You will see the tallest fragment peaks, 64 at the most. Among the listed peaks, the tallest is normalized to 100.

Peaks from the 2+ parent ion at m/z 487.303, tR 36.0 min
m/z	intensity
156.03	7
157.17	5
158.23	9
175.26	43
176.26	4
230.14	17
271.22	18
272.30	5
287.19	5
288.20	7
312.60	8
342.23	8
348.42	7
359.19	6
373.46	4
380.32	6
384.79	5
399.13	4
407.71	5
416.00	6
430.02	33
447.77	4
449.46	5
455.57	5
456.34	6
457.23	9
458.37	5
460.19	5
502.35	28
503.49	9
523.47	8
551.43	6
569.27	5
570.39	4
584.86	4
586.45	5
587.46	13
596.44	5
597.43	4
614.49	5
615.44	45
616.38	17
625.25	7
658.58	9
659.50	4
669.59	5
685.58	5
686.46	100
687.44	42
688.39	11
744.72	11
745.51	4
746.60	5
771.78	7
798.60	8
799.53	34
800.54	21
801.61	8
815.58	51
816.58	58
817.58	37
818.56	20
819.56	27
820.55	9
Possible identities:
1. [+229.1629]-GTNLALR [0.99]
Mods: a TMT 6/10/11-plex tag on the N-terminus
Calculated monoisotopic mass: 972.5919 Da
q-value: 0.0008
From protein: Small ribosomal subunit protein uS7 domain-containing protein (PCAL00307_LOCUS3162, A0A7S3ZMH5)
Taxon: Pelagomonas calceolata
Measured neutral mass: 972.591 Da
Assigned peaks: b5+ = 686.46, b4+ = 615.44, y1+ = 175.26, y6+ = 687.44, b6+ = 799.53, b3+ = 502.35, b6+ isotope = 800.54, y2-NH3+ = 271.22, b4+ isotope = 616.38, a4+ = 587.46, y6+ isotope = 688.39, y1-NH3+ = 158.23, b3+ isotope = 503.49, y3-NH3+ = 342.23, y2+ = 288.20, y5+ = 586.45, b1+ = 287.19

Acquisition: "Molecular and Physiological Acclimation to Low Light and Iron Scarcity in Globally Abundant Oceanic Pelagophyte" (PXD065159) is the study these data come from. Taxon: Pelagomonas calceolata. Sample conditions: strain: CCMP1756; material: cells; medium: Aquil synthetic seawater; mixed conditions: iron replete, deplete and resupply at high and low light, day and night, plus pooled reference; fraction: 9. Digestion enzyme: trypsin. Instrument used: LTQ Orbitrap Velos. Fragmentation used: CID. Low-resolution MS/MS; allow 0.5 m/z on fragment masses.